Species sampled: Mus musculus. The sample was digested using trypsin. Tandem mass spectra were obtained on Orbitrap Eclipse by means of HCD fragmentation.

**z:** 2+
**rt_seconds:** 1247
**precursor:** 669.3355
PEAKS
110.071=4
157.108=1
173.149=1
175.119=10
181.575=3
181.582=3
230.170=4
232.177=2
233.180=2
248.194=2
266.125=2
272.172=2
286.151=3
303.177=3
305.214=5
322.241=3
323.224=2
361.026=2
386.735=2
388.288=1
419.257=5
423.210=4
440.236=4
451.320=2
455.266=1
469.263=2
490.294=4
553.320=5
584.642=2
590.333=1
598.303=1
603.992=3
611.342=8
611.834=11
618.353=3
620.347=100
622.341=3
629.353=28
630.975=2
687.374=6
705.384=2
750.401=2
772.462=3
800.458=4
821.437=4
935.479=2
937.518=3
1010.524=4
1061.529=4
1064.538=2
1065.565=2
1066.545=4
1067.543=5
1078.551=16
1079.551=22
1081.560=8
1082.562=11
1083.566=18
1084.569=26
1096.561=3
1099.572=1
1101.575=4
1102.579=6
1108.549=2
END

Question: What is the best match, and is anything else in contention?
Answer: [TMTpro]-NAQS[Phospho]IHQR
Probability correct: 99%

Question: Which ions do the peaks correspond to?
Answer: 110.071 imm(H) | 157.108 y(1)-H2O | 175.119 y(1) | 266.125 int HQ | 286.151 y(2)-NH3 | 303.177 y(2) | 305.214 tag ion | 419.257 b(1) | 423.210 y(3)-NH3 | 440.236 y(3) | 469.263 b(6)-H3PO4^2 | 490.294 b(2) | 553.320 y(4) | 618.353 b(3) | 620.347 p-H3PO4^2 | 622.341 y(5)-H3PO4 | 687.374 b(4)-H3PO4 | 750.401 y(6)-H3PO4 | 800.458 b(5)-H3PO4 | 821.437 y(7)-H3PO4 | 937.518 b(6)-H3PO4

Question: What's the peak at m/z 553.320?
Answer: That's y(4) at m/z 553.320, in other words the last 4 residues (IHQR), charge 1+.

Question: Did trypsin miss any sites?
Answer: No missed sites.

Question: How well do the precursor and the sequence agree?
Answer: Calculated m/z 669.3360 implies an error of -0.7 ppm.